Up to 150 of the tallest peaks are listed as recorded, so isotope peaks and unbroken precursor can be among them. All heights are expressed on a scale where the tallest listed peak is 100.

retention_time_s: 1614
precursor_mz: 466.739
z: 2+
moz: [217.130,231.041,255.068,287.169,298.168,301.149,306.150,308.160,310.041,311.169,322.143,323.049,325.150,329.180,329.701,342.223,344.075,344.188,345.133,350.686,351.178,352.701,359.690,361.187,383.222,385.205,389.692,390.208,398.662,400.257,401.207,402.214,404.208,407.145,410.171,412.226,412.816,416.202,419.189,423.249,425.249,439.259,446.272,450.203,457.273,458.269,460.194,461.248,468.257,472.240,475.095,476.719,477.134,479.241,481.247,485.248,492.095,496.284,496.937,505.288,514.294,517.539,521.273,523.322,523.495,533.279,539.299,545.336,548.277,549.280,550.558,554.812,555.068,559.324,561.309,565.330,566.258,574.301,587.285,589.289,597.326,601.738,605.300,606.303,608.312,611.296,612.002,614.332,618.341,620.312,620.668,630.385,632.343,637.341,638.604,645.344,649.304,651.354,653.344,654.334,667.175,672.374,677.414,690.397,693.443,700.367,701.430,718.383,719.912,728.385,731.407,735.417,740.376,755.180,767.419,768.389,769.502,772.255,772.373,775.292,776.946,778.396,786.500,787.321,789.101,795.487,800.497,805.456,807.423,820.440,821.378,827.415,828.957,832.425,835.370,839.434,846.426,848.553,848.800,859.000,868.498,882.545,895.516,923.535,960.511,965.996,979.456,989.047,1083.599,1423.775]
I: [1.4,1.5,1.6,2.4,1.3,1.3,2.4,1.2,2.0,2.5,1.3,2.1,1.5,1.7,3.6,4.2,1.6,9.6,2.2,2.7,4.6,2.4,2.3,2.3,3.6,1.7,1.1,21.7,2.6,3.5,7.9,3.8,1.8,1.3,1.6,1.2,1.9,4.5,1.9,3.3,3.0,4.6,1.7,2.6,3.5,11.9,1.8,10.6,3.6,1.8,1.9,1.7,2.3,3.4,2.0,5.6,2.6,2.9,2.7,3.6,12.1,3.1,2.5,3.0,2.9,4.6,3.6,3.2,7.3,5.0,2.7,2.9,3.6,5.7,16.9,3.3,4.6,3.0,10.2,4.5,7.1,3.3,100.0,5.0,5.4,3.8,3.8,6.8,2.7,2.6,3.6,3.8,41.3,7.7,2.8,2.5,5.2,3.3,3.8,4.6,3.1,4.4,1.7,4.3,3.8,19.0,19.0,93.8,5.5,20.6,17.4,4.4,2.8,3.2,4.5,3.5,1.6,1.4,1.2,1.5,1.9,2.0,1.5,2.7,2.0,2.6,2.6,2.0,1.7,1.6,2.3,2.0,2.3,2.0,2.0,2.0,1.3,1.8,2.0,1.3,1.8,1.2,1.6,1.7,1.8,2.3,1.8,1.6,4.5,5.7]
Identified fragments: 287.169 = internal SAK; 329.180 = internal LGSA; 344.188 = internal GSAK; 350.686 = y7-H2O^2; 351.178 = y7-NH3^2; 359.690 = y7^2; 385.205 = b4; 390.208 = y3; 461.248 = y4; 472.240 = b5; 548.277 = y5; 549.280 = y5+i; 587.285 = y6-H2O; 605.300 = y6; 606.303 = y6+i; 653.344 = b7-H2O; 654.334 = b7-NH3; 700.367 = y7-H2O; 718.383 = y7; 728.385 = b8
Sequence: DVLGSAKGW, 0.99
Calculated mass: 931.4763 Da; Intensity explained: 41%; Backbone bonds with an ion: 6 of 8; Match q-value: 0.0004; Protein: Phosphoribosylformylglycinamidine synthase (PFAS, O15067); Location: 1121-1129; Species: Homo sapiens; Neutral mass: 931.463 Da; Order not shown by the fragments: D1-V2, K7-G8

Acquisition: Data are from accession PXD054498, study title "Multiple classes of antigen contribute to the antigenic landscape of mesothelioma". Sample origin: Homo sapiens. Conditions of this sample: material: pleural effusion cells; clinical group: epithelioid malignant pleural mesothelioma; extract: HLA class I peptides (W6/32 immunoprecipitation). Take into account that no protease digestion was applied to these peptides. Run on Bruker Daltonics timsTOF series.